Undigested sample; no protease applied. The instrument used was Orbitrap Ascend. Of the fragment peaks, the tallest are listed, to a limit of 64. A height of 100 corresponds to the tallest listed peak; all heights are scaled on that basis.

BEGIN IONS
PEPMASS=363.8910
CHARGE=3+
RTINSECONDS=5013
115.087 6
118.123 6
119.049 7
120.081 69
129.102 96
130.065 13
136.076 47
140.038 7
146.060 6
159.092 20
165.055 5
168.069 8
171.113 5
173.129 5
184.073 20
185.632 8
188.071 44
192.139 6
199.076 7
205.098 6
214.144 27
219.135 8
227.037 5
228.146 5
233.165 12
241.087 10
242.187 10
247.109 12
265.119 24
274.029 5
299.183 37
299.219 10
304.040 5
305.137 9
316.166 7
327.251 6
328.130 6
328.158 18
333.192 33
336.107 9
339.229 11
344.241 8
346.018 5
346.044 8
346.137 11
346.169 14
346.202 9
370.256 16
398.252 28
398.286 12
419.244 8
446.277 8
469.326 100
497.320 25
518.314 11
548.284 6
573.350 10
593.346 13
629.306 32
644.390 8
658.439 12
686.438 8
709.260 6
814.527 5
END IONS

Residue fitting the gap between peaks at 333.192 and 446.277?
A residue mass of 113.084, that of leucine or isoleucine (L/I), matches the observed gap of 113.085.

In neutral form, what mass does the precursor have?
From (m/z − 1.00728) × 3 we get 1088.651 Da.

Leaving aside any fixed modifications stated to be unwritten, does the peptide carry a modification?
Modifications to report: none.

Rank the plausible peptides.
AARVVFIKW
Reliability: 0.99
Next best: nothing close

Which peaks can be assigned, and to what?
| m/z | ion |
|---|---|
| 205.10 | y1 |
| 333.19 | y2 |
| 446.28 | y3 |
| 593.35 | y4 |
| 299.18 | b3 |
| 398.25 | b4 |
| 497.32 | b5 |
| 644.39 | b6 |
| 316.17 | y2-NH3 |
| 115.09 | a2 |
| 370.26 | a4 |
| 469.33 | a5 |
| 120.08 | immonium F |
| 159.09 | immonium W |